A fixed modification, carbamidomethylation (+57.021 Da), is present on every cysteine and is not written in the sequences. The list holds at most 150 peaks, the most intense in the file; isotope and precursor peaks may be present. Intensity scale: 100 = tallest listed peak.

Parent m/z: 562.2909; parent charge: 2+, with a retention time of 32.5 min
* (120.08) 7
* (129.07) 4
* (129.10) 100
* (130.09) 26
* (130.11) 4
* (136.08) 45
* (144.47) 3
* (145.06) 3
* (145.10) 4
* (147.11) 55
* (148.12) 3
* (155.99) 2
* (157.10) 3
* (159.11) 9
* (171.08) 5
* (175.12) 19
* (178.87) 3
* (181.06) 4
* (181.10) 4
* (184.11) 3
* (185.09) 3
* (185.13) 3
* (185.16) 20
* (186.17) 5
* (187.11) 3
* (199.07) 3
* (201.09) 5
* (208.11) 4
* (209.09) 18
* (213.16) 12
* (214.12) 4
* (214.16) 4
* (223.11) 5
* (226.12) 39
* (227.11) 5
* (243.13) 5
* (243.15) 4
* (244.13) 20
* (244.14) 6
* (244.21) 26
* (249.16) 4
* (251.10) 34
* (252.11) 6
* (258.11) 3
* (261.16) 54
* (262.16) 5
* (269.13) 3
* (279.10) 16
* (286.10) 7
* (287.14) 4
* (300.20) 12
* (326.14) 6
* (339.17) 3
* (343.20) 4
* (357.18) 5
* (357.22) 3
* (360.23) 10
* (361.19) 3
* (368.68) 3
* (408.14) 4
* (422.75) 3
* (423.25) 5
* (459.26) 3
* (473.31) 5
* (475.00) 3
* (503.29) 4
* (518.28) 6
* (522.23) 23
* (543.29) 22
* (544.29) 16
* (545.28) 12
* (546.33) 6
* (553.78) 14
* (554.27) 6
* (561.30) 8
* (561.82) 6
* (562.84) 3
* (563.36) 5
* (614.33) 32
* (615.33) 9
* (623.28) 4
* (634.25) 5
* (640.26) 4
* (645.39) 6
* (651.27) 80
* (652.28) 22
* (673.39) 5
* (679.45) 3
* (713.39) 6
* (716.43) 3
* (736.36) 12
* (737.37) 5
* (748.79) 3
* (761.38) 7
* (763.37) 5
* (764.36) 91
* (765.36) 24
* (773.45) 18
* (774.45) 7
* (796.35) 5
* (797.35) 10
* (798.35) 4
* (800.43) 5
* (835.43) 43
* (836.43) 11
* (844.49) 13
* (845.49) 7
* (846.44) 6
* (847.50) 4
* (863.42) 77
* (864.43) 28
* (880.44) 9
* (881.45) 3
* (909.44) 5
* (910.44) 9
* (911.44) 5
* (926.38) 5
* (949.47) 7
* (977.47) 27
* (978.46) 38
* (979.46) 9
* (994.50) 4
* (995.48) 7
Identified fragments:
147.11 → y1 +K
261.16 → y2 +N
360.23 → y3 +V
473.31 → y4 +I
880.44 → y7 +YDE
244.14 → b2 +SR
522.23 → b4 +YD
651.27 → b5 +E
326.14 → b5++
764.36 → b6 +I
863.42 → b7 +V
977.47 → b8 +N
129.10 → y1-H2O
130.09 → y1-NH3
243.15 → y2-H2O
244.13 → y2-NH3
343.20 → y3-NH3
227.11 → b2-NH3
634.25 → b5-NH3
623.28 → a5
736.36 → a6
835.43 → a7
949.47 → a8
553.78 → precursor-NH3++
185.16 → internal IV-CO
213.16 → internal IV
214.12 → internal VN
243.13 → internal EI
251.10 → internal YD-CO
279.10 → internal YD
408.14 → internal YDE
136.08 → immonium Y
130.11 → y1-H2O isotope
148.12 → y1 isotope
186.17 → internal IV-CO isotope
214.16 → internal IV isotope
252.11 → internal YD-CO isotope
262.16 → y2 isotope
652.28 → b5 isotope
765.36 → b6 isotope
836.43 → a7 isotope
864.43 → b7 isotope
881.45 → y7 isotope
Leading candidate: SRYDEIVNK (confidence 0.99)
PTMs: none
Calculated mass: 1122.5669 Da
Bonds covered: 6 of 8
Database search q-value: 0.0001
Protein: Guanine nucleotide regulatory protein, putative (EHI_004230, C4LYP7)
Location: 219-227
Species: Entamoeba histolytica
Measured neutral mass: 1122.567 Da
Residues the ladder does not order: S1-R2, Y3-D4

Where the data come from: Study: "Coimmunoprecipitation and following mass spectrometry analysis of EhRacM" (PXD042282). Derived from Entamoeba histolytica HM-1:IMSS. Experimental condition: strain: HM-1:IMSS; material: trophozoites; genotype: HA-EhRacM overexpression; treatment: DSP crosslinking; medium: BIS medium; extract: anti-HA co-immunoprecipitation eluate. The enzyme used for digestion was trypsin. Instrument: Orbitrap Fusion Lumos.